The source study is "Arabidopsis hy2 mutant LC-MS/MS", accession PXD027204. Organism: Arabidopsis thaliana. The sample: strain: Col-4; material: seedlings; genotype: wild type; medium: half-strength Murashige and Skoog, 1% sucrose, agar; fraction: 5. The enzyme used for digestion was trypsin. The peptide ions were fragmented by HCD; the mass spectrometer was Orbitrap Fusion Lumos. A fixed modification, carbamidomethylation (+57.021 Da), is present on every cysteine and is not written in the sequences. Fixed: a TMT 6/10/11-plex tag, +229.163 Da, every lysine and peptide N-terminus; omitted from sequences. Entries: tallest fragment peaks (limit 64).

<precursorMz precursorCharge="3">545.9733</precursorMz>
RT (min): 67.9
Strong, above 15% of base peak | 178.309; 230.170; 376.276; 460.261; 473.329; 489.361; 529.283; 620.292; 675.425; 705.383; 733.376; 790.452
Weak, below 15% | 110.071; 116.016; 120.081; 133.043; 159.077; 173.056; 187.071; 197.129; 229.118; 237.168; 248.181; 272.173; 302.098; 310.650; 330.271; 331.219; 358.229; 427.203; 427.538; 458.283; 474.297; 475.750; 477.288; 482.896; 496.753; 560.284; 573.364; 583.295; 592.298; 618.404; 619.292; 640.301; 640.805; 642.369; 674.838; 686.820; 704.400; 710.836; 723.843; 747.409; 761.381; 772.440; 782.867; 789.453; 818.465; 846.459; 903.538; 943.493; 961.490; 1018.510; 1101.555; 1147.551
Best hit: TECLIDGELK (0.99)
Modifications: only the fixed ones
Elemental formula: C65[13C]8H124N14[15N]2O23S
Precursor mass error: +1.6 ppm
Stretches of unproven order: none
Fragment matches: 133.043: imm C(cam), 159.077: int. GE-28, 173.056: int. DG, 187.071: int. GE, 229.118: int. ID, 230.170: whole tag, 302.098: int. DGE, 331.219: b1, 376.276: y1, 460.261: b2, 489.361: y2, 592.298: a3, 618.404: y3, 620.292: b3, 675.425: y4, 705.383: a4, 733.376: b4, 772.440: y5-18, 790.452: y5, 818.465: a5, 846.459: b5, 903.538: y6, 961.490: b6, 1018.510: b7, 1147.551: b8